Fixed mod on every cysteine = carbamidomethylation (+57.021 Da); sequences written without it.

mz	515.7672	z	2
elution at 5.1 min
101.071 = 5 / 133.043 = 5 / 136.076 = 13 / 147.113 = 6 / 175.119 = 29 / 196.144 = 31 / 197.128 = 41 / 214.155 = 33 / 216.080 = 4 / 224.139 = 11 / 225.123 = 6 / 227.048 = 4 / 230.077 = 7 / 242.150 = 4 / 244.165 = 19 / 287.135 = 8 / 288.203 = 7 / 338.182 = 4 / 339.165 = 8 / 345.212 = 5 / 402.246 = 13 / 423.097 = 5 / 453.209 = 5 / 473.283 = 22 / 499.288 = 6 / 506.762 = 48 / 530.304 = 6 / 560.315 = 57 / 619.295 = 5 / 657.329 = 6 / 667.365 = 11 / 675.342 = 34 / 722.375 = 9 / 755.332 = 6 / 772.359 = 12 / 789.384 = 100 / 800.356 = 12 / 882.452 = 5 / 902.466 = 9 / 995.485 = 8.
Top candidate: QINDSANLR
Confidence: 99%
PTMs: none | Elemental formula: C41H71N15O16 | Share of listed intensity explained: 67% | Bond coverage: 8 of 8
Assigned peaks:
101.071 = 5 [a1] / 133.043 = 5 [none] / 136.076 = 13 [none] / 147.113 = 6 [none] / 175.119 = 29 [y1] / 196.144 = 31 [none] / 197.128 = 41 [none] / 214.155 = 33 [a2] / 216.080 = 4 [none] / 224.139 = 11 [b2-H2O] / 225.123 = 6 [b2-NH3] / 227.048 = 4 [none] / 230.077 = 7 [int ND] / 242.150 = 4 [b2] / 244.165 = 19 [none] / 287.135 = 8 [none] / 288.203 = 7 [y2] / 338.182 = 4 [b3-H2O] / 339.165 = 8 [b3-NH3] / 345.212 = 5 [none] / 402.246 = 13 [y3] / 423.097 = 5 [none] / 453.209 = 5 [b4-H2O] / 473.283 = 22 [y4] / 499.288 = 6 [none] / 506.762 = 48 [precursor-H2O++] / 530.304 = 6 [none] / 560.315 = 57 [y5] / 619.295 = 5 [none] / 657.329 = 6 [y6-H2O] / 667.365 = 11 [none] / 675.342 = 34 [y6] / 722.375 = 9 [none] / 755.332 = 6 [none] / 772.359 = 12 [y7-NH3] / 789.384 = 100 [y7] / 800.356 = 12 [none] / 882.452 = 5 [none] / 902.466 = 9 [y8] / 995.485 = 8 [none].

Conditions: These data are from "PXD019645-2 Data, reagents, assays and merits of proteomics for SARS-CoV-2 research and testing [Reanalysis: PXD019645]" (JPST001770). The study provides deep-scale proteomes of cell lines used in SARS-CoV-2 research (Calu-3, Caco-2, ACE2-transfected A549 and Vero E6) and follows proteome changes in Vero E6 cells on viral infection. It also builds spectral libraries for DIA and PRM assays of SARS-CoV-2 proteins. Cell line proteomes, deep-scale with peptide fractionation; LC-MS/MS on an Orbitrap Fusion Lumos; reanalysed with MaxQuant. Digestion: trypsin. Source instrument: Orbitrap Fusion Lumos.